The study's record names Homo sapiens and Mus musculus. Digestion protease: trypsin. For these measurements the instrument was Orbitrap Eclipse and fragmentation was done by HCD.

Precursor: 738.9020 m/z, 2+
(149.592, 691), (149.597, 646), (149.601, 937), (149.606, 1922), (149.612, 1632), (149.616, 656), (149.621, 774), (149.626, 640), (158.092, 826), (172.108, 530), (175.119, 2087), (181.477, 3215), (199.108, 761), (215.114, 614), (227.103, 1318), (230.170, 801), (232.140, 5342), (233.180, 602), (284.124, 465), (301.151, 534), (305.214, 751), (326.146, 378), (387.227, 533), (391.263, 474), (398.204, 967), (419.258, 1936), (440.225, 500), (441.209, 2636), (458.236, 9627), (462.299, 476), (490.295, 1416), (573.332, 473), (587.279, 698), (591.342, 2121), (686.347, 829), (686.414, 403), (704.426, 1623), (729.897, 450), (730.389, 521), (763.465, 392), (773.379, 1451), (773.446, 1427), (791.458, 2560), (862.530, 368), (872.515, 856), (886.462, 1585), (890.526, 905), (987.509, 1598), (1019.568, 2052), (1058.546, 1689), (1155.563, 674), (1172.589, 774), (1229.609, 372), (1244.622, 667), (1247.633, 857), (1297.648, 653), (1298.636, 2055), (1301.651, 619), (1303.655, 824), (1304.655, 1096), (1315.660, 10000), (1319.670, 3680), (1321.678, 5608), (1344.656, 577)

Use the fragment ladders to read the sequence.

Precursor record: m/z 738.9020 | charge 2+ | neutral mass 1475.789 Da.

y series from the C-terminal end, starting value H2O + H+ (19.018):
y1 175.119: +156.101 = R
y2 232.140: +57.021 = G
y4 458.236: +226.096 = possibly E + P
y5 587.279: +129.043 = E
y6 686.347: +99.068 = V
y7 773.379: +87.032 = S
y8 886.462: +113.083 = L/I
y9 987.509: +101.047 = T
y10 1058.546: +71.037 = A
Between the last y ion and the whole peptide (MH+): 418.25 = N with the terminal +304.21

Beginning at a proton (1.007), read the b ions from the N-terminus:
b1 419.258: +418.251 = N with the terminal +304.21
b2 490.295: +71.037 = A
b3 591.342: +101.047 = T
b4 704.426: +113.084 = L/I
b5 791.458: +87.032 = S
b6 890.526: +99.068 = V
b7 1019.568: +129.042 = E

So far the sequence reads (tmtpro)-NATLSVE[226.096 Da]GR, with masses in place of the unread parts. L stands for leucine or isoleucine, which have the same mass.

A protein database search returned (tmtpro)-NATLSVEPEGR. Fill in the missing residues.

The gap of 226.096 is PE, calculated 226.095.
Peptide mass: 1475.790 Da (calculated).

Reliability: 0.99
Fragment matches: y1-NH3 at 158.09, y1 at 175.12, internal EP-CO at 199.11, y2-NH3 at 215.11, internal EP at 227.10, y2 at 232.14, internal PEG at 284.12, intact tag at 305.21, a1 at 391.26, b1 at 419.26, y4-H2O at 440.23, y4-NH3 at 441.21, y4 at 458.24, a2 at 462.30, b2 at 490.30, b3-H2O at 573.33, y5 at 587.28, b3 at 591.34, y6 at 686.35, b4-H2O at 686.41, b4 at 704.43, prec-H2O^2 at 729.90, prec-NH3^2 at 730.39, a5 at 763.47, y7 at 773.38, b5-H2O at 773.45, b5 at 791.46, a6 at 862.53, b6-H2O at 872.52, y8 at 886.46, b6 at 890.53, y9 at 987.51, b7 at 1019.57, y10 at 1058.55